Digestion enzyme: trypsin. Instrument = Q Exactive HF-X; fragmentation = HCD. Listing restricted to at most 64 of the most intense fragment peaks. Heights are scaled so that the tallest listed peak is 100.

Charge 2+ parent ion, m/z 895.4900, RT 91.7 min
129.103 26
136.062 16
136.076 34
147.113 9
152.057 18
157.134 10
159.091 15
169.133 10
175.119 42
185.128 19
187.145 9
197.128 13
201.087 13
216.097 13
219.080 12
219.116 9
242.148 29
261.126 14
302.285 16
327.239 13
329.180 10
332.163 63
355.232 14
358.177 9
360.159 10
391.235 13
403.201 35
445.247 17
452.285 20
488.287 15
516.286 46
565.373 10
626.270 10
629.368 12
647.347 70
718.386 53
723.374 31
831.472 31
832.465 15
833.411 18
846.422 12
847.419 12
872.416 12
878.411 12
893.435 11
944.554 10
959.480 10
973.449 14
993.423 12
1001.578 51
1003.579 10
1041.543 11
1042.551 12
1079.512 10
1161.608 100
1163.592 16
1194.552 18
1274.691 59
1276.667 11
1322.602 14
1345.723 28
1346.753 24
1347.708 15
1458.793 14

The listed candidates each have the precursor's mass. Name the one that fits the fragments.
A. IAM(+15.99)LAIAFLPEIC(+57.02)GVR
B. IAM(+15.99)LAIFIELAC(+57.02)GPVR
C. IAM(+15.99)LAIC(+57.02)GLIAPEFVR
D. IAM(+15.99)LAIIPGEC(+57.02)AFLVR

C. Matched ions (b and y): 10 for A, 10 for B, 15 for C and 10 for D.

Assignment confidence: very high
Labelled peaks: 157.13 a2, 175.12 y1, 185.13 b2, 219.08 AM(+15.99) internal, 261.13 M(+15.99)L internal, 332.16 b3, 355.23 GLIA internal, 403.20 AM(+15.99)LA internal, 445.25 b4, 452.29 b5-CH4SO, 488.29 a5, 516.29 b5, 565.37 b6-CH4SO, 629.37 b6, 647.35 y5, 718.39 y6, 831.47 y7, 846.42 b8, 847.42 b8 M+1, 944.55 y8, 1001.58 y9, 1161.61 y10, 1274.69 y11, 1345.72 y12